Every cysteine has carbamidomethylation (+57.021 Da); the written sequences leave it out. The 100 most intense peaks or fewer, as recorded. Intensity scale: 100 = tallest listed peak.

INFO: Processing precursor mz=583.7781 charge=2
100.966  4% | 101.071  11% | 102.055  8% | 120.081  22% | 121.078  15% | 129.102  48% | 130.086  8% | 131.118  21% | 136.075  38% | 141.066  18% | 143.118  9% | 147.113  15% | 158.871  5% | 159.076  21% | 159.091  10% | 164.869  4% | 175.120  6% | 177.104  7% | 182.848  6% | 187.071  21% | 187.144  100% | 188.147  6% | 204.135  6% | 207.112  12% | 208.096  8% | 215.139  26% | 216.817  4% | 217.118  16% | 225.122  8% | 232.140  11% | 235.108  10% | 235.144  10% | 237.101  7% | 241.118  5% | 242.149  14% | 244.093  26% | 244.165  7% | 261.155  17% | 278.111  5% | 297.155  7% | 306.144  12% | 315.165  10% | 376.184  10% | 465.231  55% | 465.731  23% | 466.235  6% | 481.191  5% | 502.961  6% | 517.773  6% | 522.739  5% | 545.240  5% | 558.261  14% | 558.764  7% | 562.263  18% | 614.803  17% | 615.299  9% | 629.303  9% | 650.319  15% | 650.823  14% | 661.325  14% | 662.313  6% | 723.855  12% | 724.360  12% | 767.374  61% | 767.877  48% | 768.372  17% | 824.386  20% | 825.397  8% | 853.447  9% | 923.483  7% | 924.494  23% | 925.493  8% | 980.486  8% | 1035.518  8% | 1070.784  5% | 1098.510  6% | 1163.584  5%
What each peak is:
  102.055 Imm-E
  129.102 y1-H2O
  130.086 y1-NH3
  136.075 Imm-Y
  147.113 y1
  159.076 a2
  159.091 Imm-W
  187.071 b2
  244.093 b3
  261.155 y2
  376.184 y3
  545.240 y4-NH3
  562.263 y4
  661.325 y5
  824.386 y6
  980.486 y8
Peptide matches:
1) GEGVYVWDNK - 0.99
Modifications: none | Calculated monoisotopic mass: 1165.5404 Da | Mass error: +1.1 ppm | Bond coverage: 8 of 9 | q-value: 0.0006 | Neutral mass: 1165.542 Da

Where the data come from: The biological source of the sample is Physcomitrium patens. Recorded for this sample: material: protonema; treatment: low light; mixed genotypes: wild type background (plastid roGFP2 sensor line) and gr1 knockout. Cleavage enzyme: trypsin. Run on Q Exactive, fragmented with HCD.